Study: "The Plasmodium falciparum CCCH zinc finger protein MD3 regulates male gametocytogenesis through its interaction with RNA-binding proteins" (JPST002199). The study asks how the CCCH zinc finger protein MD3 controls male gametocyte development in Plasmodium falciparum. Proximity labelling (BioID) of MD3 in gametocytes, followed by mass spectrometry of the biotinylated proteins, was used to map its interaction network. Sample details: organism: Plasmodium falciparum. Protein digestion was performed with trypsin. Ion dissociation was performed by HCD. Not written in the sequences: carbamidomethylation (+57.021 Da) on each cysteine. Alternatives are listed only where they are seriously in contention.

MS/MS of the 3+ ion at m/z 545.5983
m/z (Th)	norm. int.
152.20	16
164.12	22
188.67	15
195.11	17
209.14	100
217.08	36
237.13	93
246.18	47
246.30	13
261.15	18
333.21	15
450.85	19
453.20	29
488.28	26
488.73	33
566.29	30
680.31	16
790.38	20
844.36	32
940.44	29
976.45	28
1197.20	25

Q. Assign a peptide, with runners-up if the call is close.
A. HVSELEGEEHVQNK [very strong, 99%]

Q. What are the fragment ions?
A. a2 209.14, b2 237.13, internal SE 217.08, b5 566.29, b4 453.20, y8 940.44, y4 488.28, y2 261.15, y3 2+ 195.11